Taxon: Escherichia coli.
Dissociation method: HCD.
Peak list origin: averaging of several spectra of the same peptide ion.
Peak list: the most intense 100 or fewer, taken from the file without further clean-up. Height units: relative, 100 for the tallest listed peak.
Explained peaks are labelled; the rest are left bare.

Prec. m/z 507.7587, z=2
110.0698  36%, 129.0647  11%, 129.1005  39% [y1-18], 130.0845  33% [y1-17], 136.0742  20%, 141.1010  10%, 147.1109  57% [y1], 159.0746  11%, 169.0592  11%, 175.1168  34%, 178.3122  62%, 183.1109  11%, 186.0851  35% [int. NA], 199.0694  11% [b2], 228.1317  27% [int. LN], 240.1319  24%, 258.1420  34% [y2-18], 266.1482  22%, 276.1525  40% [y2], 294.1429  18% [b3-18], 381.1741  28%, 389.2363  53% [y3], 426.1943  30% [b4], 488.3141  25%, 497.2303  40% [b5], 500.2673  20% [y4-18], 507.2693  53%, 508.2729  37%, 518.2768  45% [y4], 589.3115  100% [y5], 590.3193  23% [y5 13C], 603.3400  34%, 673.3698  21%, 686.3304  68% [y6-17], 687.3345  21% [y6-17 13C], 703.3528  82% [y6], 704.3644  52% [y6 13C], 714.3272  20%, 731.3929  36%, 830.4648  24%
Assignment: E(pyro)SLNAELEK, 0.99
Elemental formula: C43H71N11O17; Monoisotopic mass: 1013.5029 Da; Bond coverage: 7 of 8; Source protein: Serine/threonine kinase YeaG (yeaG, P0ACY3); Location: 531-539; Organism: Escherichia coli; Order not shown by the fragments: E1-S2